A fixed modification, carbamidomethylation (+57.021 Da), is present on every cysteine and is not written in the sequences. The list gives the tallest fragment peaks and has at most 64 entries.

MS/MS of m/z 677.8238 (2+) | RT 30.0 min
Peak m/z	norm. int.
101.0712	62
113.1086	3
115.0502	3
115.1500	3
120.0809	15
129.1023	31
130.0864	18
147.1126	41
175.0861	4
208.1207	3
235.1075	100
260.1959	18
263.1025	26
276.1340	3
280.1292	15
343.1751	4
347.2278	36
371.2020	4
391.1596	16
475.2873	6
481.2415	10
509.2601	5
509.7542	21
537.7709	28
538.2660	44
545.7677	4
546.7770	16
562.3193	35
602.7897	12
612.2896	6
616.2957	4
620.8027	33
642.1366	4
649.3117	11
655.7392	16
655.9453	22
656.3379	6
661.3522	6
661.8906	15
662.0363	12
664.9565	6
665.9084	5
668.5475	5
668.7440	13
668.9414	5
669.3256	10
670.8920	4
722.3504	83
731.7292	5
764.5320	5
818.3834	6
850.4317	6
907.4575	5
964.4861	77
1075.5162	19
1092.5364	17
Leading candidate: DFQK(+114.04)CSQSLK
Probability correct: 99%
Mods: a diglycine remnant of ubiquitin on K4 | Molecular formula: C56H91N17O20S | Intensity explained: 70% | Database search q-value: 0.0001 | Protein match: E3 ubiquitin-protein ligase DTX3L (Dtx3l, Q3UIR3) | Neutral mass: 1353.633 Da | Order not shown by the fragments: D1-F2
Marked peaks:
101.07 Q immonium
120.08 F immonium
129.10 y1-H2O
130.09 y1-NH3
147.11 y1
235.11 a2
260.20 y2
263.10 b2
276.13 internal FQ
347.23 y3
371.20 internal QK(+114.04)
391.16 b3
475.29 y4
537.77 y8-H2O^2
538.27 y8-NH3^2
546.78 y8^2
562.32 y5
722.35 y6
964.49 y7
1075.52 y8-NH3
1092.54 y8

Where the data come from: In terms of species, the sample is from Mus musculus. The study profiles protein ubiquitination in mouse macrophages polarized by different stimuli. Macrophages treated with PBS (control), LPS (pro-inflammatory) or IL-4 (alternative stimulation) were subjected to ubiquitin-remnant (K-ε-GG) peptide enrichment and label-free LC-MS/MS, one run per condition. Sample details: material: macrophages; treatment: lipopolysaccharide; extract: K-ε-GG ubiquitin remnant peptide enrichment. Digestion of the proteins employed trypsin. The instrument was Q Exactive, and the fragmentation method was HCD.